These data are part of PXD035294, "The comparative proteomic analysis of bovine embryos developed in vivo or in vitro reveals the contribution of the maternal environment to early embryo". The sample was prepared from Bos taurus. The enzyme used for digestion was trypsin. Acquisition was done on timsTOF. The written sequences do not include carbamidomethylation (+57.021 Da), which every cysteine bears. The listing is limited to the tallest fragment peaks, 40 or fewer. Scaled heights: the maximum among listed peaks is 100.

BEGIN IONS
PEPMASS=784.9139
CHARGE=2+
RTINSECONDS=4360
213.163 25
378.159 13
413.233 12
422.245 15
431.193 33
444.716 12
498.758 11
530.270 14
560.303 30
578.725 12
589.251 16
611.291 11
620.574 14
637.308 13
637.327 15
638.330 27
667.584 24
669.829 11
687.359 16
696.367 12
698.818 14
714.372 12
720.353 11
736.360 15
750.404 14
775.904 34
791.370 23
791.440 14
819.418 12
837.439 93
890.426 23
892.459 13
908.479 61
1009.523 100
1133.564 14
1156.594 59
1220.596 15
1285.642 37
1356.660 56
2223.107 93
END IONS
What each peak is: 1009.52 (y9) | 837.44 (y7) | 908.48 (y8) | 1156.59 (y10) | 1356.66 (y12) | 1285.64 (y11) | 775.90 (precursor-H2O²⁺) | 560.30 (b5) | 213.16 (b2) | 637.33 (y5) | 422.25 (y3) | 750.40 (y6) | 819.42 (b8) | 714.37 (b7-H2O) | 413.23 (b4) | 669.83 (y12-H2O²⁺)
Call: LVAEFTASLTNFQK
Estimated confidence: high
Next best: none in contention
PTMs: none
Bond coverage: 9 of 13
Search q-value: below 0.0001
Protein match: Syntaxin-7 (STX7, Q3ZBT5)
Taxon: Bos taurus